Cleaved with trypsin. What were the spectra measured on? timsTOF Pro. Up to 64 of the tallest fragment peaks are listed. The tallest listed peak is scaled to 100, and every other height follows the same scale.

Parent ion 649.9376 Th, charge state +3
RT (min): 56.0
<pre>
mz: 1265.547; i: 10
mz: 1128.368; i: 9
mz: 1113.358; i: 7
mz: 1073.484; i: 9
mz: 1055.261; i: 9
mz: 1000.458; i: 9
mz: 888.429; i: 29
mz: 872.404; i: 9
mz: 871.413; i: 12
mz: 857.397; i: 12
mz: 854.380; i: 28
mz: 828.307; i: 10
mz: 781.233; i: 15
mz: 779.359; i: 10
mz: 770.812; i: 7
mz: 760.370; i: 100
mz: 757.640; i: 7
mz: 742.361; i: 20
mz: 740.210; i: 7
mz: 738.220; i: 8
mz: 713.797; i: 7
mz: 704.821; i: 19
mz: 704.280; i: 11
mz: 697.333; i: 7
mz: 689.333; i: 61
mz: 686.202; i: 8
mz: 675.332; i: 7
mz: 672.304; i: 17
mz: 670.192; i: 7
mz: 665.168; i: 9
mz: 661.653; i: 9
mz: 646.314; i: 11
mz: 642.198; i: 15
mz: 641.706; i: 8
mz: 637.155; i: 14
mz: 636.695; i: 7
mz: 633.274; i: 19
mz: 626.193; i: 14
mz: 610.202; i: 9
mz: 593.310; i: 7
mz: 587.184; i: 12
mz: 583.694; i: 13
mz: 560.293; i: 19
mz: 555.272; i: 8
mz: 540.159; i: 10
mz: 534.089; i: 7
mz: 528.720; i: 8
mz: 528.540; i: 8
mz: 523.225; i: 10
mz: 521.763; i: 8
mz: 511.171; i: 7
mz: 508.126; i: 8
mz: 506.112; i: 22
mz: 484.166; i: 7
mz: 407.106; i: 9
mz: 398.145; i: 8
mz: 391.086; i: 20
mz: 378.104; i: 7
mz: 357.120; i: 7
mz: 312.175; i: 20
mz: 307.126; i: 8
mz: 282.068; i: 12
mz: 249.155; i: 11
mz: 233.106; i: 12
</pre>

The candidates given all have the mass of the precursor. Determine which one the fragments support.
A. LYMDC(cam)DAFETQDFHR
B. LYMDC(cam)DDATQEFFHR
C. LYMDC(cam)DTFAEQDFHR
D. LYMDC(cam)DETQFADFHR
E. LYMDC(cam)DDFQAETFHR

(E)

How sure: very strong, 99%
Matched peaks: {"249.155": "a2", "312.175": "y2", "407.106": "MDC(cam) internal", "523.225": "b4", "560.293": "y4", "633.274": "y10^2", "672.304": "y5-17", "689.333": "y5", "704.280": "y11-18^2", "742.361": "y6-18", "760.370": "y6", "770.812": "y12^2", "871.413": "y7-17", "888.429": "y7", "1265.547": "y10"}